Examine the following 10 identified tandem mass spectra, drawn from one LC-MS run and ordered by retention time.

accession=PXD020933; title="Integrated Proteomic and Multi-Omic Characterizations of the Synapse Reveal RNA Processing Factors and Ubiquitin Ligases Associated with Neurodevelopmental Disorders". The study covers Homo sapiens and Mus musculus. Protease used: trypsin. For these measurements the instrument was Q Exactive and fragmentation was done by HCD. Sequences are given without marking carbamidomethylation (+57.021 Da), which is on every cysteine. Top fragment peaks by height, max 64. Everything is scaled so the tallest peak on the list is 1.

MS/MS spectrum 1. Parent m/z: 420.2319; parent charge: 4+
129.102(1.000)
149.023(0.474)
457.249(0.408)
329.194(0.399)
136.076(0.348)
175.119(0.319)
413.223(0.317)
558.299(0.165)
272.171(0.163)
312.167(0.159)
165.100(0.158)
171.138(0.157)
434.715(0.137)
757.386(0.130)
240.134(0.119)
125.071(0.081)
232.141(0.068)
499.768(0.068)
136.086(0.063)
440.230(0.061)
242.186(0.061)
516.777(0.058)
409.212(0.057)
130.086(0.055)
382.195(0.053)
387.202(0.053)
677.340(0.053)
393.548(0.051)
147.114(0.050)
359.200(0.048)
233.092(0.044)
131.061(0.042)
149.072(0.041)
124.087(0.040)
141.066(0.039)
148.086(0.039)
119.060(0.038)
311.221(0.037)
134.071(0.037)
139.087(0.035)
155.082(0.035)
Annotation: 457.249: y5; 329.194: y3; 175.119: y1; 558.299: y6; 312.167: y3-NH3; 165.100: y3²⁺; 232.141: y2; 440.230: y5-NH3; 242.186: b2; 516.777: b9-NH3²⁺
Putative IDs:
1) KLPKNEPQNATGAPGR (0.90)
Protein: Ras-related protein Rab-5C (RAB5C, P51148)
Observed mass: 1676.898 Da

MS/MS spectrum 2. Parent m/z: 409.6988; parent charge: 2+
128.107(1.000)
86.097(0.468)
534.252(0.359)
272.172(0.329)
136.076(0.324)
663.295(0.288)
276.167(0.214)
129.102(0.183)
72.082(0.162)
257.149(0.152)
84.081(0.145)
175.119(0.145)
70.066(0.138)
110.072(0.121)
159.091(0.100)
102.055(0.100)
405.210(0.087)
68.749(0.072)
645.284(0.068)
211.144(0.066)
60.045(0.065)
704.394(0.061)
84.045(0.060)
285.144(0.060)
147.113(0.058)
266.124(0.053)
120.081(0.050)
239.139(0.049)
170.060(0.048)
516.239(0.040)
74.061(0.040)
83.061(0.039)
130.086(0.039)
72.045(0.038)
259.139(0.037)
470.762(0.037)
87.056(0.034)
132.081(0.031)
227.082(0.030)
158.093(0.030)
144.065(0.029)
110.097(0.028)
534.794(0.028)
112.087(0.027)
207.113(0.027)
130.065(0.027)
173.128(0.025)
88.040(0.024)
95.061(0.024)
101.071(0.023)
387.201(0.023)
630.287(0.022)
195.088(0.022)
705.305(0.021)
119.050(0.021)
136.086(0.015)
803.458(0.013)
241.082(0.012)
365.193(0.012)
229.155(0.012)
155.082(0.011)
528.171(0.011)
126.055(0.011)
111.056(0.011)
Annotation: 128.107: a1; 86.097: L/I immonium; 534.252: y5; 663.295: y6; 129.102: y1-H2O; 257.149: a2; 84.081: K-NH3 immonium; 102.055: E immonium; 405.210: y4; 645.284: y6-H2O; 60.045: S immonium; 84.045: E-H2O immonium; 285.144: b2; 147.113: y1; 516.239: y5-H2O; 130.086: y1-NH3; 87.056: N immonium; 387.201: y4-H2O
Putative IDs:
1) [Acetyl]-IEESGNK (0.99)
Observed mass: 817.383 Da

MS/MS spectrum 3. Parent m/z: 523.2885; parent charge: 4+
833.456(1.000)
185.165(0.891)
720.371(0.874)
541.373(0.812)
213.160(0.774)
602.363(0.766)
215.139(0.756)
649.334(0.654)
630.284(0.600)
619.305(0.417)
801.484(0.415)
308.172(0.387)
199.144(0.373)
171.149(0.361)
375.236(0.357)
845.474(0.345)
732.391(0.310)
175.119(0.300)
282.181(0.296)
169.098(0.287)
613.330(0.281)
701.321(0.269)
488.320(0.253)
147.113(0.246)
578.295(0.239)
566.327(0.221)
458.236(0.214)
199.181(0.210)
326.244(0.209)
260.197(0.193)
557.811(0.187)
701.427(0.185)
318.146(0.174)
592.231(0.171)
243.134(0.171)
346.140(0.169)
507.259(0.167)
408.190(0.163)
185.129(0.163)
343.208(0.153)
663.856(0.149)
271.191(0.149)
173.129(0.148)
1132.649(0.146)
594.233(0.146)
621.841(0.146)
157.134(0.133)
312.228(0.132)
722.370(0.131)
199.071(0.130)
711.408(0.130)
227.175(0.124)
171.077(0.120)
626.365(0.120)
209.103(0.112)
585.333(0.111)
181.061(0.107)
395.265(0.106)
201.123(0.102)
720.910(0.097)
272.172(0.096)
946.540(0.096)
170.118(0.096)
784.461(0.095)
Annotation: 602.363: y5; 375.236: y3; 175.119: y1; 613.330: b12-NH3²⁺; 488.320: y4; 557.811: b11²⁺; 701.427: y6; 621.841: b12²⁺; 585.333: y5-NH3
Putative IDs:
1) KISSPTGSKDLQM[Oxidation]VNISLR (0.90)
Observed mass: 2089.125 Da

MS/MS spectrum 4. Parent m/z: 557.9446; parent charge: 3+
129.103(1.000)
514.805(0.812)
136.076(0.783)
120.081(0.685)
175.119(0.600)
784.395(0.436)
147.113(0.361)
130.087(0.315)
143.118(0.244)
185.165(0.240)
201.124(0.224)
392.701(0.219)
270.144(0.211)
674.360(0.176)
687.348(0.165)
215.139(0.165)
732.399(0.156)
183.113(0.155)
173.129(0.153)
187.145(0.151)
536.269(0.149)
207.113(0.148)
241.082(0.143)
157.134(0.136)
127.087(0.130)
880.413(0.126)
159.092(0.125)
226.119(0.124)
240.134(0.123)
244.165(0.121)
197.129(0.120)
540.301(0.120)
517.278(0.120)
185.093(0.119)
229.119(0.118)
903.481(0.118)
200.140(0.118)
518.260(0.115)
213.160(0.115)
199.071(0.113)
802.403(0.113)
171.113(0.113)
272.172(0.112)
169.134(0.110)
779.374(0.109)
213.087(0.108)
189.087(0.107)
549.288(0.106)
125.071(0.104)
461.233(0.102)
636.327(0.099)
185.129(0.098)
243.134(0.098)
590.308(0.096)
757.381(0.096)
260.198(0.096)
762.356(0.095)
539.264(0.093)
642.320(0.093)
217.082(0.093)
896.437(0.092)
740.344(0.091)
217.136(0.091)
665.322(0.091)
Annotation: 136.076: Y immonium; 175.119: y1; 784.395: y8; 201.124: a2; 392.701: y8²⁺; 687.348: y7; 229.119: b2; 461.233: y9²⁺; 740.344: b14-H2O²⁺
Putative IDs:
1) LDM[Oxidation]YVLHPPSAGAER (0.90)
Protein: Microtubule-associated protein 1S (MAP1S, Q66K74)
Observed mass: 1670.812 Da

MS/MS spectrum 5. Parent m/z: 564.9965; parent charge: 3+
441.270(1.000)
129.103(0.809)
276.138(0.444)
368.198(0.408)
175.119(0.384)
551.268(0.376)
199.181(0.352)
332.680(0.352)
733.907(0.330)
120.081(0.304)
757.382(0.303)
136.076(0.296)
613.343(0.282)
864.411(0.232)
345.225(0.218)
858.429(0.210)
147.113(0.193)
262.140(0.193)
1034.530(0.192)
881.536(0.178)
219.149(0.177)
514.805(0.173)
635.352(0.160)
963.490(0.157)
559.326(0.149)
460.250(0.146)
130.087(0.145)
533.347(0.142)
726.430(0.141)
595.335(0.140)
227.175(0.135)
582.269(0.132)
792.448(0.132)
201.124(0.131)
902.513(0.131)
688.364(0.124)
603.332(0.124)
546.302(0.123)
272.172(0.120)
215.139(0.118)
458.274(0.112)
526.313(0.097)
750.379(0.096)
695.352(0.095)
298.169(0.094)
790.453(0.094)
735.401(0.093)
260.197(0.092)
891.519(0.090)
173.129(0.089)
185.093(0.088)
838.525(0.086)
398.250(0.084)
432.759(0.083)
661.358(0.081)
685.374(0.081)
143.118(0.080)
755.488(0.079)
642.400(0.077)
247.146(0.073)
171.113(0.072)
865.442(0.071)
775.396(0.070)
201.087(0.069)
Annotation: 129.103: y1-H2O; 199.181: a2; 733.907: y15²⁺; 147.113: y1; 559.326: precursor-NH3³⁺; 130.087: y1-NH3; 227.175: b2; 792.448: y8; 790.453: y16²⁺; 260.197: y2; 891.519: y9
Putative IDs:
1) ILSATTSKVSSTGLSLK (0.90)
Protein: Alpha-internexin (INA, Q16352)
Observed mass: 1691.968 Da

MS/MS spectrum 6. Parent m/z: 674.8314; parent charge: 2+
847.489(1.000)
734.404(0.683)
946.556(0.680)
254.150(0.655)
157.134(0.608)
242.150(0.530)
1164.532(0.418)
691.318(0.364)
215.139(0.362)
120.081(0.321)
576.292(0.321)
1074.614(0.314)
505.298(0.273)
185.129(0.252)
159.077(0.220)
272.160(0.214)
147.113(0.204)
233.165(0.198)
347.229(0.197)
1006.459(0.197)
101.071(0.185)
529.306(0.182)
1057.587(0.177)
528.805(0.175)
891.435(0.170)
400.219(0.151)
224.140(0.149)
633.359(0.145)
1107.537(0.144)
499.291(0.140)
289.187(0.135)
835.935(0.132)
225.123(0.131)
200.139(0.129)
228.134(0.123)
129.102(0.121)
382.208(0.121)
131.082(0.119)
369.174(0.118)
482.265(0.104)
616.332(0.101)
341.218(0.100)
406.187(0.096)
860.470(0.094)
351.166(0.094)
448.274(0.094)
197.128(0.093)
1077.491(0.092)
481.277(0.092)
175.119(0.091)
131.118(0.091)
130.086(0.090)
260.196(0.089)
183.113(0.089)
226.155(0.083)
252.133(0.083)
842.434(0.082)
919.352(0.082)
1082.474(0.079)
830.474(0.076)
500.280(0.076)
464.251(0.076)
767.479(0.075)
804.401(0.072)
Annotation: 254.150: b3-H2O; 157.134: a2; 1164.532: y11; 691.318: y6; 576.292: y5; 185.129: b2; 272.160: b3; 1006.459: y9; 891.435: y8; 406.187: y3; 1077.491: y10; 175.119: y1; 804.401: y7
Putative IDs:
1) AISADSIDGICAR (0.99)
Observed mass: 1347.648 Da
Another precursor seems to contribute: GTIQVITQGTSLK/2 at m/z 673.39, with 147.113: y1; 159.077: b2; 260.196: y2; 347.229: y3; 400.219: b4; 448.274: y4; 505.298: y5; 633.359: y6; 734.404: y7; 847.489: y8; 946.556: y9; 1074.614: y10

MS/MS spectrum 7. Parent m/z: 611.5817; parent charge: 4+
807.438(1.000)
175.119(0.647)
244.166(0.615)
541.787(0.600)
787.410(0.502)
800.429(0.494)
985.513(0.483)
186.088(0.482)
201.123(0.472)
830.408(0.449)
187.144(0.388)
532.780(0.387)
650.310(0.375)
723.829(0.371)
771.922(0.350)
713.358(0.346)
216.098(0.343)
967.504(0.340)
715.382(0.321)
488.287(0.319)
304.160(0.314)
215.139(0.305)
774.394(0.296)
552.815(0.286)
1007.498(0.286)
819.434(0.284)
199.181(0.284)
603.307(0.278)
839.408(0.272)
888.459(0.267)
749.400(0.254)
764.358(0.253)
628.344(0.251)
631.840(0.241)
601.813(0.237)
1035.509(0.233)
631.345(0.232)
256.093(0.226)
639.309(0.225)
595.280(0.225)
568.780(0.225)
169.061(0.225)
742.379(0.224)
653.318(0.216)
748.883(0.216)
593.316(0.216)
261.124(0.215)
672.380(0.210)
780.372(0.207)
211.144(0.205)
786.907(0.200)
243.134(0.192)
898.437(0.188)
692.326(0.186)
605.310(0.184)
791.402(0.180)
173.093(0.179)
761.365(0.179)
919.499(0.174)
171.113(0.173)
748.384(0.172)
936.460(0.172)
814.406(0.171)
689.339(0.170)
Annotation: 244.166: y2; 541.787: y10²⁺; 787.410: y7; 985.513: y9; 186.088: b2; 532.780: y10-H2O²⁺; 713.358: y6-NH3; 967.504: y9-H2O; 488.287: y4; 552.815: b11²⁺; 888.459: y8; 749.400: b8; 595.280: internal PPTGNQ; 169.061: b2-NH3; 672.380: b14-H2O²⁺
Putative IDs:
1) GQAGGKLHIIEVGTPPTGNQPFPK (0.90)
Observed mass: 2442.298 Da

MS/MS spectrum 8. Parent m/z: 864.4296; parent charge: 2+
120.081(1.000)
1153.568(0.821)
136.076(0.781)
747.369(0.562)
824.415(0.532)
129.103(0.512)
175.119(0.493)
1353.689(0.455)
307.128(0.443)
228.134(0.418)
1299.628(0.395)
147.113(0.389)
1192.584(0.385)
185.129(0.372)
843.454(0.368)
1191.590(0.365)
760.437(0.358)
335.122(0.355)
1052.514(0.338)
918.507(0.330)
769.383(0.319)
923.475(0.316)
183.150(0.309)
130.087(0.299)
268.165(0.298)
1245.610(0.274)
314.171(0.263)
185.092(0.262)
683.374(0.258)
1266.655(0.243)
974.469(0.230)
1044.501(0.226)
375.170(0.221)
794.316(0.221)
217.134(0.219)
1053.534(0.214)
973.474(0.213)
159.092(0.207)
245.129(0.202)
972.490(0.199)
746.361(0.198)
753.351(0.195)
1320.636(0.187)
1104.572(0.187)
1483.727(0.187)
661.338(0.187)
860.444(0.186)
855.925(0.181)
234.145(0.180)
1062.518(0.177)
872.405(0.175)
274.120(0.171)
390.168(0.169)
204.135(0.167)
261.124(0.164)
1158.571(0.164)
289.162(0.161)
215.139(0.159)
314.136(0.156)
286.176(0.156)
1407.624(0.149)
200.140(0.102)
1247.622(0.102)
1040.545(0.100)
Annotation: 1153.568: y9; 136.076: Y immonium; 824.415: y6; 175.119: y1; 1353.689: y11; 228.134: b3; 1052.514: y8; 923.475: y7; 1266.655: y10; 375.170: b4; 661.338: y5; 855.925: precursor-NH3²⁺; 289.162: y2; 200.140: a3
Putative IDs:
1) GGIM[Oxidation]SLTEVYCLVNR (0.99)
Observed mass: 1726.845 Da

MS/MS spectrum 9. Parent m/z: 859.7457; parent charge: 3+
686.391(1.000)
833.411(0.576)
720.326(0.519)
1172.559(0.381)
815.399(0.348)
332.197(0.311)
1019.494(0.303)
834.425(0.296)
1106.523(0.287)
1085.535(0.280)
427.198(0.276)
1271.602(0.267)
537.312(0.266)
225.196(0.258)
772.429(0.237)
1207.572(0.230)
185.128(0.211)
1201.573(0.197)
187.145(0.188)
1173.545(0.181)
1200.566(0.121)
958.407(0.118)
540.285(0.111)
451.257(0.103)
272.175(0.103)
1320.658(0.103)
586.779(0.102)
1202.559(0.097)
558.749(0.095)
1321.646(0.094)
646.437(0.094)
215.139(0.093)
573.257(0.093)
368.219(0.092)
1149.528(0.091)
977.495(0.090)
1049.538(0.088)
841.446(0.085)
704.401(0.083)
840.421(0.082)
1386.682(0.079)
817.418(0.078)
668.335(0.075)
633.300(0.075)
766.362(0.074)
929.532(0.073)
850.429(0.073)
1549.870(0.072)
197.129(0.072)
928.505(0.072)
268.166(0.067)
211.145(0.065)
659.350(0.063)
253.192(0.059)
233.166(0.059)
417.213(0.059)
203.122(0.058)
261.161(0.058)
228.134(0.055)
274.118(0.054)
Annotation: 833.411: y8; 720.326: y7; 815.399: y8-H2O; 1019.494: y9; 1106.523: y10; 1207.572: y11; 958.407: b8; 1320.658: y12; 633.300: y6; 417.213: y8²⁺; 203.122: a2
Putative IDs:
1) VMEQNQNNWLLTSWISNEGASR (0.90)
Observed mass: 2576.215 Da

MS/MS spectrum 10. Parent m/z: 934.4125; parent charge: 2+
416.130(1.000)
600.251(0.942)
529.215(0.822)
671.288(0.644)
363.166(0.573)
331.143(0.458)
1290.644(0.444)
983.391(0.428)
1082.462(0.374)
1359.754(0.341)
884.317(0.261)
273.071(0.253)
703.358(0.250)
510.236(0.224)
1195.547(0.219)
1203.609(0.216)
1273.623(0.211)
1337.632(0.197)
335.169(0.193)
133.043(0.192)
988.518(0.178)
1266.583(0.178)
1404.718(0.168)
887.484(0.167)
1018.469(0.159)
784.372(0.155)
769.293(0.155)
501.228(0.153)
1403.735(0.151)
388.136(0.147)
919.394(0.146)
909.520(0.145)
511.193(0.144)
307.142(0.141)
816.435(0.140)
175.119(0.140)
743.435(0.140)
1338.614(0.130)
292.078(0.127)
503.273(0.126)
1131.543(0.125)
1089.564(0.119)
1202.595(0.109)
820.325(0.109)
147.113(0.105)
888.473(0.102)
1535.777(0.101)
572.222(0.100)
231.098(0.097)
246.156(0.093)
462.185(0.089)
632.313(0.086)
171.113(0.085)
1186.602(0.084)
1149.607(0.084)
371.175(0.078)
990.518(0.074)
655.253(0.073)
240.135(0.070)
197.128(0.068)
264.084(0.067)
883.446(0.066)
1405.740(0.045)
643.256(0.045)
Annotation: 884.317: y8; 273.071: b2; 1195.547: b11-H2O; 133.043: C(cam) immonium; 769.293: y7; 511.193: y4; 307.142: y2; 820.325: y8-CH4SO; 147.113: y1; 655.253: y6
Putative IDs:
1) [Acetyl]-DDDTAVLVIDNGSGM[Oxidation]CK (0.85)
Observed mass: 1866.810 Da
Another precursor seems to contribute: AVCMLSNTTAIAEAWAR/2 at m/z 932.95, with 171.113: b2; 175.119: y1; 246.156: y2; 331.143: b3; 462.185: b4; 503.273: y4; 632.313: y5; 816.435: y7; 988.518: y9; 1089.564: y10; 1203.609: y11; 1290.644: y12